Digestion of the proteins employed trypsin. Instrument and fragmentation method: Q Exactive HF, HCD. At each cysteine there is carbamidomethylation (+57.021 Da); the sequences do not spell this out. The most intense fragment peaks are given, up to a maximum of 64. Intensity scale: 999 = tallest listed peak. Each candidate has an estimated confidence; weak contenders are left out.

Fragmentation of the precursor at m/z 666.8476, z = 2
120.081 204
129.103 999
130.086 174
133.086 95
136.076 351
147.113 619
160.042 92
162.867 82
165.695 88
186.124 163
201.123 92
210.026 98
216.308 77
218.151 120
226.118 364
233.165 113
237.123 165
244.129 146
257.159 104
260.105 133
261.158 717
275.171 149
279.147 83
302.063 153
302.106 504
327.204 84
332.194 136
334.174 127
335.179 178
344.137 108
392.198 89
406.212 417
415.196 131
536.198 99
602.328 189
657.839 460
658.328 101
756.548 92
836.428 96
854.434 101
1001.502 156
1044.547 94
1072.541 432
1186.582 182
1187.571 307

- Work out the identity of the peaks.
    147.113 y1 +K
  261.158 y2 +N
  332.194 y3 +A
  602.328 y11^2+
  415.196 b3 +EER
  854.434 b8
  1001.502 b9 +F
  1072.541 b10 +A
  1186.582 b11 +N
  129.103 y1-H2O
  130.086 y1-NH3
  244.129 y2-NH3
  836.428 b8-H2O
  1044.547 a10
  657.839 prec-H2O^2+
  658.328 prec-NH3^2+
  120.081 Imm-F

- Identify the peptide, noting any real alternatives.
  EERPVVGSFANK
Posterior probability: 99%

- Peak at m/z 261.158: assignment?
  Identity of m/z 261.158: y2 - the last 2 residues (NK), charge 1+.

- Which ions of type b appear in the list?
  b3, b8, b9, b10 and b11.

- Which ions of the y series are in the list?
  y1, y2, y3 and y11.